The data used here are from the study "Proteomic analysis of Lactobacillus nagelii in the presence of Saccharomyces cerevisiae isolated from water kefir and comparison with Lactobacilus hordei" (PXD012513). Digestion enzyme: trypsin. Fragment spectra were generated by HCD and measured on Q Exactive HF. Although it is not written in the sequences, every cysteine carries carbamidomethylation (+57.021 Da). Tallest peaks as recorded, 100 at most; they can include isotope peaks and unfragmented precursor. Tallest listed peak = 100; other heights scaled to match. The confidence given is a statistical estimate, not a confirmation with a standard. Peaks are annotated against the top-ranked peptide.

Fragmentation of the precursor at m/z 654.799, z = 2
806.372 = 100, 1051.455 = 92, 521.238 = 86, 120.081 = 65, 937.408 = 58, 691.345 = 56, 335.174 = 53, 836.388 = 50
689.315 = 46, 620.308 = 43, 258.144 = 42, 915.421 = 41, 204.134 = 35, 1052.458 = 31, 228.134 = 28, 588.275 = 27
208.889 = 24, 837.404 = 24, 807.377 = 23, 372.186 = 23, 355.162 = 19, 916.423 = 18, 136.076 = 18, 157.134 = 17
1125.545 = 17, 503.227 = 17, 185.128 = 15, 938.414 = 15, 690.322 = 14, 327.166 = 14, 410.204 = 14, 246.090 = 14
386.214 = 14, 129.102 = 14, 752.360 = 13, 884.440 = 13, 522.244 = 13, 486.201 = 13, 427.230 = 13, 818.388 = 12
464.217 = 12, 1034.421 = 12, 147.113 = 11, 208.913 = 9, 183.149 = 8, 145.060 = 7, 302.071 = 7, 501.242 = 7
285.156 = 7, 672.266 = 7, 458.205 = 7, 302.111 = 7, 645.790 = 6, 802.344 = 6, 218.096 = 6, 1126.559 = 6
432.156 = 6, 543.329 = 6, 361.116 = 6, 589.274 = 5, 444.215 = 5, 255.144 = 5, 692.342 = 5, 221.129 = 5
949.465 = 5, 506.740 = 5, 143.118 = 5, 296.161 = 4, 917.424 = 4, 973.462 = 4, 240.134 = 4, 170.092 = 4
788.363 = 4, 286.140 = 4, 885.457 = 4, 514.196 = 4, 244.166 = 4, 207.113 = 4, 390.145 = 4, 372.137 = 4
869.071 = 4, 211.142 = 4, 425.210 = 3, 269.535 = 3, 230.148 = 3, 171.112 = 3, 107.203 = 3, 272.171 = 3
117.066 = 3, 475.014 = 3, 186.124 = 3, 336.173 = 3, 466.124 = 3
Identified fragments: a(2)+ = 117.066, y(1)-H2O+ = 129.102, internal GI-CO = 143.118, b(2)+ = 145.060, y(1)+ = 147.113, internal GI = 171.112, y(2)-H2O+ = 186.124, y(2)+ = 204.134, internal NM-CO = 218.096, internal IN = 228.134, a(3)+ = 230.148, b(3)-H2O+ = 240.134, internal NM = 246.090, b(3)+ = 258.144, internal GIN = 285.156, internal DAV = 286.140, y(3)+ = 335.174, b(4)-NH3+ = 355.162, internal NMD = 361.116, b(4)+ = 372.186, internal NMDA = 432.156, y(4)+ = 464.217, b(5)-NH3+ = 486.201, b(5)+ = 503.227, y(5)+ = 521.238, y(5)+ isotope = 522.244, y(6)+ = 620.308, p-H2O++ = 645.790, b(7)-NH3+ = 672.266, y(7)+ = 691.345, y(7)+ isotope = 692.342, b(8)+ = 788.363, y(8)+ = 806.372, y(8)+ isotope = 807.377, y(9)+ = 937.408, y(9)+ isotope = 938.414, y(10)-NH3+ = 1034.421, y(10)+ = 1051.455, y(10)+ isotope = 1052.458
Sequence: SGINMDAVGEMGK [confident]
Chemical formula: C52H89N15O20S2 | Calculated mass: 1307.5850 Da | Share of listed intensity explained: 59% | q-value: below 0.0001 | From protein: UPF0210 protein BSQ49_00315 (BSQ49_00315, A0A3Q8CKZ9) | Taxon: Liquorilactobacillus hordei | Measured neutral mass: 1307.583 Da